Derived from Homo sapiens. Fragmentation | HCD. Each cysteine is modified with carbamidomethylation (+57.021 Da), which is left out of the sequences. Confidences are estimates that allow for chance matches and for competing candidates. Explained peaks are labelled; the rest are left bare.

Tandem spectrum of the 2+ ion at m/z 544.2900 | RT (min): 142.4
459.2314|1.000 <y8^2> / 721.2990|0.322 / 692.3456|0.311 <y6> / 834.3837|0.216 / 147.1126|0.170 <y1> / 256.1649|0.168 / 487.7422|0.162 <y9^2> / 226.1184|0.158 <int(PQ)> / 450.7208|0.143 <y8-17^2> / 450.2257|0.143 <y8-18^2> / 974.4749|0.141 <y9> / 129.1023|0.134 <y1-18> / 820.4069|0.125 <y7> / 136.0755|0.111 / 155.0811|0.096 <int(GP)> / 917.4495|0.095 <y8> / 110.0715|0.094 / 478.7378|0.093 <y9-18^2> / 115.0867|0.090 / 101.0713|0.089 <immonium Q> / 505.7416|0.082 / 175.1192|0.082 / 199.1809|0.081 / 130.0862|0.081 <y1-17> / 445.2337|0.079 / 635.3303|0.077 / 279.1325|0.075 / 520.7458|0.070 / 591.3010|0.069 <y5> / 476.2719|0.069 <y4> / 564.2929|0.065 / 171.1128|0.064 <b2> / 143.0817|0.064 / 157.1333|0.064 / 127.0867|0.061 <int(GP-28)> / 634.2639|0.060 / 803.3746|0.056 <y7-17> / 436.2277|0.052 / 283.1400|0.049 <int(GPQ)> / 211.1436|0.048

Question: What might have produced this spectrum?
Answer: LGPQTDESIK (highly likely)

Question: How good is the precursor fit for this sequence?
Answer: By calculation the m/z is 544.2851, which means an error of +9.0 ppm.

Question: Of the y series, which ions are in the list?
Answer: y1, y4, y5, y6, y7, y8 and y9.

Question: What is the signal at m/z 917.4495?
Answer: The ion observed at m/z 917.4495 is y8. It represents the last 8 residues (PQTDESIK), charge 1+.